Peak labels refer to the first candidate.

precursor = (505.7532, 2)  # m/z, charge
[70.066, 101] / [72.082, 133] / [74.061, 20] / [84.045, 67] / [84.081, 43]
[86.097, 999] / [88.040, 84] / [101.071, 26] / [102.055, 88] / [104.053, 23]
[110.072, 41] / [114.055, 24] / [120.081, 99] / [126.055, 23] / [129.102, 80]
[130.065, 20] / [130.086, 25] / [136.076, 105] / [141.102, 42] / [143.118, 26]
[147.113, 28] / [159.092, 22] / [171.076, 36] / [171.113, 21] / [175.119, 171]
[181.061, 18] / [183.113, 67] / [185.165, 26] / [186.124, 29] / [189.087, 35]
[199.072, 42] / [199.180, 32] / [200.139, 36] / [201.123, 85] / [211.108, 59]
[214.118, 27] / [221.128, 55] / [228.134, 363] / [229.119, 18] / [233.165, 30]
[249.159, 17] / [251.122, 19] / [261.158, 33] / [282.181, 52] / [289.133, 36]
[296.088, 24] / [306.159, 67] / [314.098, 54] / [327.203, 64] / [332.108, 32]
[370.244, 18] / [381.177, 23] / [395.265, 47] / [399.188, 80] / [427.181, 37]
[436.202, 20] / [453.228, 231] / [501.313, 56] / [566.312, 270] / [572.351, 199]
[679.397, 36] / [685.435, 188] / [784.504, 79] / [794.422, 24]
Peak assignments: 175.119 is y1, 306.159 is y2, 453.228 is y3, 566.312 is y4, 679.397 is y5, 794.422 is y6, 332.108 is b3, 289.133 is y2-NH3, 436.202 is y3-NH3, 199.072 is b2-H2O, 314.098 is b3-H2O, 427.181 is b4-H2O, 102.055 is a1, 189.087 is a2, 201.123 is int(DI-CO), 229.119 is int(DI), 233.165 is int(LF-CO), 261.158 is int(LF), 84.045 is immonium E-H2O, 86.097 is immonium L/I, 88.040 is immonium D, 104.053 is immonium M, 120.081 is immonium F
Hits:
#1 ESDILFMR 0.99
Modifications: none
Formula: C44H71N11O14S
Calculated monoisotopic mass: 1009.4903 Da
Error: +1.6 ppm
Bond coverage: 6 of 7
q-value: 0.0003
Protein's organism: Dicentrarchus labrax
Probable co-eluting peptide: LNVLANVIR, charge 2, m/z 506.32; its peaks: 228.134 is b2, 327.203 is b3, 501.313 is y4, 572.351 is y5, 685.435 is y6, 784.504 is y7

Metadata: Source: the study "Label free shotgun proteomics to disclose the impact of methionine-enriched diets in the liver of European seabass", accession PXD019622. Derived from Dicentrarchus labrax. The proteins underwent trypsin digestion. Acquired on Q Exactive.